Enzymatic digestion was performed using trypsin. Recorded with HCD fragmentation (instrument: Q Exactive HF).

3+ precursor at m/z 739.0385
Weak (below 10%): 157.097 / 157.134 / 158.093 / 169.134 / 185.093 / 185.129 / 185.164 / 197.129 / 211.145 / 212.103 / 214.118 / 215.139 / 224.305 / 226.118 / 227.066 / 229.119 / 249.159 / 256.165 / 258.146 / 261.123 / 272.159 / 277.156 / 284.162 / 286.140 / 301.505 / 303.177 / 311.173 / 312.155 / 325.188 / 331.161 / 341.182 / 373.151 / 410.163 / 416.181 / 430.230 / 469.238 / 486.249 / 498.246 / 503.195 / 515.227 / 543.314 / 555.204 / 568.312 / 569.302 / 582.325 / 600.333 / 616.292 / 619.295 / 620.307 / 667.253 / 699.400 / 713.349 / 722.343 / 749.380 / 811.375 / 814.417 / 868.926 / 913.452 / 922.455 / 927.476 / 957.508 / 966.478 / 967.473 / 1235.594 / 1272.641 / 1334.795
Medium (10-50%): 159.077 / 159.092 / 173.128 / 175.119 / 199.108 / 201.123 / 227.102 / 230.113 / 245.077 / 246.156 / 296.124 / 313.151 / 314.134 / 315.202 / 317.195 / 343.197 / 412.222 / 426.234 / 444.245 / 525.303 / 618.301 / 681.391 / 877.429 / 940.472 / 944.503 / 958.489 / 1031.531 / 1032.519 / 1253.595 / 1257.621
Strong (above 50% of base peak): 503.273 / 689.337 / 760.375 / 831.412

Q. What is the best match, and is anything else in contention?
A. TGAITVGVDGSPESLAAADWAAR 99%

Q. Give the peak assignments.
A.
  157.097 int(VG)
  157.134 int(AI-CO)
  158.093 y1-NH3
  159.077 b2
  159.092 Imm-W
  173.128 int(TV-CO)
  175.119 y1
  185.093 int(SP)
  185.129 int(AI)
  197.129 int(IT-H2O)
  199.108 int(PE-CO)
  201.123 int(TV)
  212.103 b3-H2O
  214.118 int(AAA)
  215.139 int(IT)
  227.102 int(PE)
  230.113 b3
  246.156 y2
  256.165 int(VGV)
  258.146 int(TVG)
  272.159 int(SLA)
  296.124 int(SPE-H2O)
  314.134 int(SPE)
  315.202 a4
  317.195 y3
  325.188 b4-H2O
  343.197 b4
  373.151 int(ADW)
  426.234 b5-H2O
  444.245 b5
  486.249 y4-NH3
  503.273 y4
  525.303 b6-H2O
  543.314 b6
  582.325 b7-H2O
  600.333 b7
  618.301 y5
  620.307 y12-H2O(2+)
  681.391 b8-H2O
  689.337 y6
  699.400 b8
  760.375 y7
  831.412 y8
  877.429 y18-H2O(2+)
  927.476 y9-NH3
  940.472 b11-H2O
  944.503 y9
  958.489 b11
  1031.531 y10
  1253.595 b14-H2O
  1257.621 y12

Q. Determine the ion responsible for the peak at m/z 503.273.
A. The signal at m/z 503.273 is annotated y4: the last 4 residues (WAAR), charge 1+.

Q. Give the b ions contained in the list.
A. b2, b3, b4, b5, b6, b7, b8 and b11.

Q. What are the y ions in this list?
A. y1, y2, y3, y4, y5, y6, y7, y8, y9, y10 and y12.

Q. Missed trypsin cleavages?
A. Zero missed sites.